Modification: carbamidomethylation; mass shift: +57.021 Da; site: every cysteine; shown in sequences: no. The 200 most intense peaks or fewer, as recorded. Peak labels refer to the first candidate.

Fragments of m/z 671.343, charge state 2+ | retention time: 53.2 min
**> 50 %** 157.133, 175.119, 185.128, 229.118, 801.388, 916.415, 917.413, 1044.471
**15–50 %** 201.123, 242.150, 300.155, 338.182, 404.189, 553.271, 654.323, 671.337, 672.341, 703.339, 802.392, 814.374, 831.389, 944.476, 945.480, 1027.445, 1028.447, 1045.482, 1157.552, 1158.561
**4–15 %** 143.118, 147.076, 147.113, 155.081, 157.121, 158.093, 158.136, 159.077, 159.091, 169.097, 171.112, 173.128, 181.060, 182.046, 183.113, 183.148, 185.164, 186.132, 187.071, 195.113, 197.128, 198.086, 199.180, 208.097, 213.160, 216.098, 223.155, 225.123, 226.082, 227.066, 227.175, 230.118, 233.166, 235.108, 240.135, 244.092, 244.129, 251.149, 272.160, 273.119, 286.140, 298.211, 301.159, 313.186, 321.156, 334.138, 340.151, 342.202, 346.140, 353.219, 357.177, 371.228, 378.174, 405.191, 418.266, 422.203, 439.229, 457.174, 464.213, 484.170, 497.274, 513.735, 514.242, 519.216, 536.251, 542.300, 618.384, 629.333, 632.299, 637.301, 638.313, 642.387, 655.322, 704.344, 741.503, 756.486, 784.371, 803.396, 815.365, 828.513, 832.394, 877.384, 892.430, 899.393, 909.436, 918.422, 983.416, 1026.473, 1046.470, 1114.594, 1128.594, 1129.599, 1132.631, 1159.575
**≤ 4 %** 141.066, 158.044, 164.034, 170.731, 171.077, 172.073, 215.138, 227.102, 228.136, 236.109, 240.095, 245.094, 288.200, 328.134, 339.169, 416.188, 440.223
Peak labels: 157.13 [a2] | 158.09 [y1-NH3] | 158.14 [a2 13C] | 175.12 [y1] | 185.13 [b2] | 186.13 [b2 13C] | 198.09 [int TN-H2O] | 199.18 [int LL-CO] | 216.10 [int TN] | 227.18 [int LL] | 242.15 [int LQ] | 244.09 [int QD] | 245.09 [int QD 13C] | 298.21 [b3] | 321.16 [y2-NH3] | 338.18 [y2] | 357.18 [int LQD] | 422.20 [y3-NH3] | 439.23 [y3] | 464.21 [int FTNT] | 513.74 [y8-H2O++] | 514.24 [y8-H2O++ 13C] | 536.25 [y4-NH3] | 553.27 [y4] | 654.32 [y5] | 655.32 [y5 13C] | 801.39 [y6] | 802.39 [y6 13C] | 803.40 [y6 13C2] | 899.39 [y7-NH3] | 916.42 [y7] | 917.41 [y7 13C] | 918.42 [y7 13C2] | 1027.45 [y8-NH3] | 1028.45 [y8-NH3 13C] | 1044.47 [y8] | 1045.48 [y8 13C] | 1157.55 [y9] | 1158.56 [y9 13C]
Top candidate: ALLQDFTNTYR (confident)
Mods: none; Formula: C60H92N16O19; Calculated mass: 1340.6725 Da; Intensity explained: 53%; Backbone bonds with an ion: 9 of 10; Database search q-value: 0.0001; Measured neutral mass: 1340.671 Da

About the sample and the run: Sample from Madurella mycetomatis. Protease: trypsin. Recorded with HCD fragmentation (instrument: Q Exactive).